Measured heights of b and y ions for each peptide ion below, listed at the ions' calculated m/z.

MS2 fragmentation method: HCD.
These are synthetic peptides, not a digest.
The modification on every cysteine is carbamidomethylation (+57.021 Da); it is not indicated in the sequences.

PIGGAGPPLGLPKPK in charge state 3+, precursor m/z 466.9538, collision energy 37
#1 147.113 / 22 = y1
#2 211.144 / 11 = b2
#3 235.160 / 6 = y4 2+
#4 244.166 / 74 = y2
#5 268.166 / 5 = b3
#6 372.261 / 5 = y3
#7 453.246 / 9 = b6
#8 469.313 / 45 = y4
#9 550.298 / 100 = b7
#10 582.397 / 3 = y5
#11 639.419 / 27 = y6
#12 752.503 / 9 = y7
#13 760.435 / 3 = b9
#14 817.457 / 10 = b10

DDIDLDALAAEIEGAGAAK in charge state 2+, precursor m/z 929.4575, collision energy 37
#1 147.113 / 26 = y1
#2 218.150 / 36 = y2
#3 231.061 / 56 = b2
#4 289.187 / 19 = y3
#5 344.145 / 100 = b3
#6 346.208 / 69 = y4
#7 417.246 / 23 = y5
#8 459.172 / 75 = b4
#9 474.267 / 91 = y6
#10 572.256 / 13 = b5
#11 603.310 / 41 = y7
#12 687.283 / 7 = b6
#13 716.394 / 33 = y8
#14 758.320 / 10 = b7
#15 845.436 / 23 = y9
#16 871.404 / 7 = b8
#17 916.473 / 59 = y10
#18 987.511 / 46 = y11
#19 1100.595 / 20 = y12
#20 1171.632 / 16 = y13
#21 1286.659 / 15 = y14

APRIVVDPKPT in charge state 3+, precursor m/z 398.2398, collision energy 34
#1 120.066 / 2 = y1
#2 163.103 / 1 = b3 2+
#3 169.097 / 3 = b2
#4 217.118 / 100 = y2
#5 219.645 / 2 = b4 2+
#6 221.637 / 8 = y4 2+
#7 269.179 / 2 = b5 2+
#8 279.150 / 1 = y5 2+
#9 325.198 / 22 = b3
#10 345.213 / 9 = y3
#11 376.227 / 1 = b7 2+
#12 438.282 / 31 = b4
#13 442.266 / 29 = y4
#14 537.351 / 52 = b5
#15 557.293 / 3 = y5
#16 636.419 / 5 = b6
#17 656.361 / 1 = y6
#18 751.446 / 3 = b7

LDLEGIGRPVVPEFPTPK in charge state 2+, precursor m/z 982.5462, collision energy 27
#1 244.166 / 90 = y2
#2 442.266 / 33 = y4
#3 589.334 / 34 = y5
#4 747.427 / 26 = y14 2+
#5 815.430 / 55 = y7
#6 854.473 / 19 = b8
#7 868.491 / 100 = y16 2+
#8 1149.663 / 50 = b11
#9 1375.758 / 43 = b13
#10 1522.826 / 58 = b14
#11 1720.927 / 42 = b16

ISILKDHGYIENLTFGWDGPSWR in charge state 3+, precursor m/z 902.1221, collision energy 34
#1 175.119 / 16 = y1
#2 201.123 / 16 = b2
#3 314.207 / 7 = b3
#4 361.198 / 3 = y2
#5 427.292 / 2 = b4
#6 432.751 / 3 = b8 2+
#7 448.230 / 2 = y3
#8 514.282 / 5 = b9 2+
#9 545.283 / 8 = y4
#10 570.824 / 2 = b10 2+
#11 602.305 / 100 = y5
#12 635.346 / 3 = b11 2+
#13 670.413 / 2 = b6
#14 692.367 / 7 = b12 2+
#15 717.331 / 19 = y6
#16 718.341 / 5 = y12 2+
#17 748.909 / 2 = b13 2+
#18 799.433 / 2 = b14 2+
#19 807.472 / 2 = b7
#20 839.405 / 1 = y14 2+
#21 864.494 / 4 = b8
#22 903.411 / 13 = y7
#23 960.432 / 41 = y8
#24 1027.557 / 15 = b9
#25 1107.501 / 32 = y9
#26 1172.584 / 2 = b21 2+
#27 1208.548 / 26 = y10
#28 1269.684 / 5 = b11
#29 1321.632 / 4 = y11
#30 1383.727 / 4 = b12
#31 1435.675 / 5 = y12
#32 1564.718 / 3 = y13

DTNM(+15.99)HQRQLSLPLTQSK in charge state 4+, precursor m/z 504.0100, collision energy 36
#1 147.113 / 54 = y1
#2 217.082 / 13 = b2
#3 234.145 / 48 = y2
#4 337.198 / 59 = y6 2+
#5 362.203 / 13 = y3
#6 450.193 / 16 = b7 2+
#7 463.251 / 100 = y4
#8 478.160 / 5 = b4
#9 514.222 / 74 = b8 2+
#10 570.764 / 41 = b9 2+
#11 576.335 / 57 = y5
#12 614.280 / 71 = b10 2+
#13 670.822 / 9 = b11 2+
#14 673.388 / 78 = y6
#15 719.349 / 3 = b12 2+
#16 899.379 / 3 = b7

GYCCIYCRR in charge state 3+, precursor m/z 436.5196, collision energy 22
#1 175.119 / 1 = y1
#2 221.092 / 4 = b2
#3 246.129 / 1 = y3 2+
#4 327.661 / 1 = y4 2+
#5 381.123 / 1 = b3
#6 384.203 / 1 = y5 2+
#7 464.218 / 15 = y6 2+
#8 491.251 / 1 = y3
#9 541.153 / 1 = b4
#10 544.233 / 100 = y7 2+
#11 625.765 / 1 = y8 2+

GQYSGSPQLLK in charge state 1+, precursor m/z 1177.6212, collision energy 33
#1 147.113 / 4 = y1
#2 186.087 / 7 = b2
#3 260.197 / 3 = y2
#4 349.151 / 4 = b3
#5 373.281 / 14 = y3
#6 436.183 / 3 = b4
#7 493.204 / 2 = b5
#8 501.340 / 4 = y4
#9 580.236 / 12 = b6
#10 598.392 / 100 = y5
#11 677.289 / 2 = b7
#12 685.424 / 11 = y6
#13 742.446 / 14 = y7
#14 805.348 / 6 = b8
#15 829.478 / 13 = y8
#16 918.432 / 10 = b9
#17 992.541 / 12 = y9
#18 1031.516 / 6 = b10

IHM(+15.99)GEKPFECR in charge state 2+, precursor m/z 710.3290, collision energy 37
#1 175.119 / 18 = y1
#2 251.150 / 100 = b2
#3 335.150 / 40 = y2
#4 398.186 / 5 = b3
#5 585.258 / 8 = y9 2+
#6 611.261 / 8 = y4
#7 653.787 / 15 = y10 2+
#8 708.313 / 85 = y5
#9 836.408 / 37 = y6
#10 965.451 / 8 = y7
#11 1022.472 / 77 = y8
#12 1169.508 / 13 = y9

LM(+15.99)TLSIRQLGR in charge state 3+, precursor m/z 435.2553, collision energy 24
#1 175.119 / 1 = y1
#2 232.140 / 1 = y2
#3 261.127 / 5 = b2
#4 315.196 / 1 = y5 2+
#5 345.224 / 1 = y3
#6 362.174 / 1 = b3
#7 371.738 / 1 = y6 2+
#8 415.254 / 7 = y7 2+
#9 471.796 / 10 = y8 2+
#10 473.283 / 1 = y4
#11 522.320 / 100 = y9 2+
#12 595.837 / 36 = y10 2+